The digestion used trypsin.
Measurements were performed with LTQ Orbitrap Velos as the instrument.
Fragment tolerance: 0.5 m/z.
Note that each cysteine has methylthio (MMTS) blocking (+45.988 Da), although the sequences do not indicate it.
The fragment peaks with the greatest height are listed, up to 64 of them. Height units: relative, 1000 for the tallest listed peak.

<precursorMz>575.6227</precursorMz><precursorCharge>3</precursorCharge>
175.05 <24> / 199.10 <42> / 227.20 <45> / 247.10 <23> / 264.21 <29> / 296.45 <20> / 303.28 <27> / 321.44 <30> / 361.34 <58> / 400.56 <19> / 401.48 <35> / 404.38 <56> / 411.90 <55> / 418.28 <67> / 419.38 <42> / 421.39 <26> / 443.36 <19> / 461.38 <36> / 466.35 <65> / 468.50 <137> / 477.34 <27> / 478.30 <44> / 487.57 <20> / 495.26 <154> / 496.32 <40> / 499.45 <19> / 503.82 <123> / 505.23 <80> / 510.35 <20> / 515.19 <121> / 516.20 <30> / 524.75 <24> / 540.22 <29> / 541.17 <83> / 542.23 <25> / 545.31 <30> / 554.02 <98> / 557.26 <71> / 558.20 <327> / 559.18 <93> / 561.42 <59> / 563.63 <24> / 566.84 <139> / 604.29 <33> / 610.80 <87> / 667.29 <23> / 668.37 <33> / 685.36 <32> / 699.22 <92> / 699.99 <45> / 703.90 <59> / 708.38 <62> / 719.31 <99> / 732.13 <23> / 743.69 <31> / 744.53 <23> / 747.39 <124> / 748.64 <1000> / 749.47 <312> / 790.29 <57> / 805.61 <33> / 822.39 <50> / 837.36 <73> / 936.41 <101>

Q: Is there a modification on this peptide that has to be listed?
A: None to report.

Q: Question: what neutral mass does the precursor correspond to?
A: Subtract 1.00728 from the m/z and multiply the result by 3: 1723.846 Da.

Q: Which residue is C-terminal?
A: R (arginine).

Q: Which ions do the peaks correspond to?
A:
175.05,y1 +R
505.23,y5
604.29,y6 +V
719.31,y7 +D
790.29,y8 +A
510.35,b5
822.39,b8 +QIA
411.90,b8^2+
468.50,b9^2+ +I
503.82,b10^2+ +A
561.42,b11^2+ +D
610.80,b12^2+ +V
668.37,b13^2+ +D
703.90,b14^2+ +A
747.39,b15^2+ +S
495.26,b10-17^2+ or b10-18^2+

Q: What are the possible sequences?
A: DHASVQIAIADVDASGR (confidence 99%)

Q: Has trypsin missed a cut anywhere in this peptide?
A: None present.

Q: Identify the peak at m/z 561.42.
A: m/z: 561.42 | Ion: b11^2+ | Description: the first 11 residues (DHASVQIAIAD), charge 2+